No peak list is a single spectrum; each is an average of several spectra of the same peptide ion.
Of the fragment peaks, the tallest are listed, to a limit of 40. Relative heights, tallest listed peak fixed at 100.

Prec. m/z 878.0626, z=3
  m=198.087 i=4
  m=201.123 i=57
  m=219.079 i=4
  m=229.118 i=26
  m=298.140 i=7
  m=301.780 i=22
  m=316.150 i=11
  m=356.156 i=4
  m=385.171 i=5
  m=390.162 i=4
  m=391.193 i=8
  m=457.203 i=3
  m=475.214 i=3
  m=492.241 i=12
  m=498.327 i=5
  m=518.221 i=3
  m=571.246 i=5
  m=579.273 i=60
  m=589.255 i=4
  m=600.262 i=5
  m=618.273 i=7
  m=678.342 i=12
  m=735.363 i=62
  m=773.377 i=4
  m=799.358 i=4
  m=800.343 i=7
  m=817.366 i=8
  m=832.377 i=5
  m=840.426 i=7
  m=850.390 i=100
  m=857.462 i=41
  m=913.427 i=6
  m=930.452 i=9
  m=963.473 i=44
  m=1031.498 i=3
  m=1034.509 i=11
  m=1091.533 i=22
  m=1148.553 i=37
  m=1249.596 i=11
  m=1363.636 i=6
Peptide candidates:
1) DLSSNTQALTGT[+79.9663]NTGGAIDGVSTTDR, moderate, 70%
2) DLSSNTQALT[+79.9663]GTNTGGAIDGVSTTDR, very weak, 25%
Peak identities (top candidate):
391.193: y3+
492.241: y4+
579.273: y5+
678.342: y6+
735.363: y7+
850.390: y8+
963.473: y9+
1034.509: y10+
1091.533: y11+
1148.553: y12+
1249.596: y13+
1363.636: y14+
229.118: b2+
316.150: b3+
618.273: b6+
817.366: b8+
930.452: b9+
1031.498: b10+
475.214: y4-NH3+
832.377: y8-H2O+
298.140: b3-H2O+
385.171: b4-H2O+
600.262: b6-H2O+
799.358: b8-H2O+
800.343: b8-NH3+
913.427: b9-NH3+
201.123: a2+
390.162: int(SSNT)

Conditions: Sampled organism(s): Escherichia coli. Fragmented by HCD.